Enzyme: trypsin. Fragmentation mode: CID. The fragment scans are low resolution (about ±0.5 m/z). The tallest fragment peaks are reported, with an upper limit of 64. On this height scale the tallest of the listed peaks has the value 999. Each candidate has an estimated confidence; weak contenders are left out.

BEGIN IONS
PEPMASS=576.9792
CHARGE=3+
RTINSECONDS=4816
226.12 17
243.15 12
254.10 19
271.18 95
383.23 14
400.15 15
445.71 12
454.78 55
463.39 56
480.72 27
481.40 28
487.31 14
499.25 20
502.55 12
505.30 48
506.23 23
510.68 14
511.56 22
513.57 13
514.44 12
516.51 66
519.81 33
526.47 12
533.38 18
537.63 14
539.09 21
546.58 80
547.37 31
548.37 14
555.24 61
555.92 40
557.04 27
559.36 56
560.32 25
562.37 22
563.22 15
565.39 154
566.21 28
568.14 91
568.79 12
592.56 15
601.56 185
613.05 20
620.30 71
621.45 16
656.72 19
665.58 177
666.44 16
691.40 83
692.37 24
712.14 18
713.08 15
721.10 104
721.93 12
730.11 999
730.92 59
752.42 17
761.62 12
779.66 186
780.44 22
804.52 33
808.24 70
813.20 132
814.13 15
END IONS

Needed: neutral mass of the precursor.
1727.916 Da, i.e. (m/z − 1.00728) × 3.

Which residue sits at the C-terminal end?
Lysine, written K.

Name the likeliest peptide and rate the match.
NGVEQGLARIADGTLSK (99%)

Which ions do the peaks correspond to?
505.30 [y5]; 620.30 [y6]; 691.40 [y7]; 804.52 [y8]; 480.72 [y9 2+]; 516.51 [y10 2+]; 601.56 [y12 2+]; 665.58 [y13 2+]; 730.11 [y14 2+]; 779.66 [y15 2+]; 271.18 [b3]; 463.39 [b9 2+]; 519.81 [b10 2+]; 555.24 [b11 2+]; 613.05 [b12 2+]; 721.10 [y14-H2O 2+]; 546.58 [b11-H2O 2+]; 621.45 [y6 isotope]; 692.37 [y7 isotope]

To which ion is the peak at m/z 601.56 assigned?
Ion: y12 2+. m/z: 601.56. Corresponds to the last 12 residues (GLARIADGTLSK), charge 2+.

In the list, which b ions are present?
b3, b9, b10, b11 and b12.